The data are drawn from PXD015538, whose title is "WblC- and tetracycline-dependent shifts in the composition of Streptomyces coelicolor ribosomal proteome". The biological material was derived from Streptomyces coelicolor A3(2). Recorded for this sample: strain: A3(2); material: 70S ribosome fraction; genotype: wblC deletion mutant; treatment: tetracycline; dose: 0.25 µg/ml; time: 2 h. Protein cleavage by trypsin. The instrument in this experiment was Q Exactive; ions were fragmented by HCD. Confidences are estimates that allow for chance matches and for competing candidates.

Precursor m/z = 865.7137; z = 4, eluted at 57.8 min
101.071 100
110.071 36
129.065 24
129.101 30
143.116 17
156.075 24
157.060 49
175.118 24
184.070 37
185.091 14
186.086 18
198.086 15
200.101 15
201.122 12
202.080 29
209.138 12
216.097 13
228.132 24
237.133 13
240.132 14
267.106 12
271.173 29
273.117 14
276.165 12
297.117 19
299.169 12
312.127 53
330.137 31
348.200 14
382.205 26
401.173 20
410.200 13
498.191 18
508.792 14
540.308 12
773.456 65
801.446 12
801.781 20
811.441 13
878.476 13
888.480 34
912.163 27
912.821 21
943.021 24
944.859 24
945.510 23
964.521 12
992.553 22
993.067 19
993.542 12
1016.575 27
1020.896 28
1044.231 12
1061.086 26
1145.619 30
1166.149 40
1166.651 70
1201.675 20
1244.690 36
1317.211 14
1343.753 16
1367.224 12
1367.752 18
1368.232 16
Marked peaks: y1 +R = 175.118 | y2 +T = 276.165 | y7 = 773.456 | y8 +D = 888.480 | y9 +K = 1016.575 | y9++ = 508.792 | y10 +E = 1145.619 | y11 +V = 1244.690 | y12 +V = 1343.753 | y17++ = 943.021 | y18++ +V = 992.553 | y19++ +H = 1061.086 | y21++ +PI = 1166.149 | y22++ +A = 1201.675 | y22+++ = 801.446 | y25++ +TTE = 1367.224 | y26+++ +V = 944.859 | y30+++ = 1044.231 | b2 +[+57.0215]-GS = 202.080 | b3 +Q = 330.137 | b4 +A = 401.173 | b2-H2O = 184.070 | b3-H2O = 312.127 | b6-NH3 = 498.191 | int. AG = 129.065 | int. AGG = 186.086 | int. SQ-H2O = 198.086 | int. QA = 200.101 | int. VT = 201.122 | int. HV-CO = 209.138 | int. SQ = 216.097 | int. VQ = 228.132 | int. HV = 237.133 | int. AGGI = 299.169 | int. PIH = 348.200 | Q immonium = 101.071 | H immonium = 110.071 | y22+++ isotope = 801.781 | y21++ isotope = 1166.651
Rank 1: [+57.0215]-GSQAGGIVTTEAPIHVSNVQLVVEKDGNKVVTR
Assignment confidence: moderate, 65%
Could also be: another sequence or form (very weak, 35%)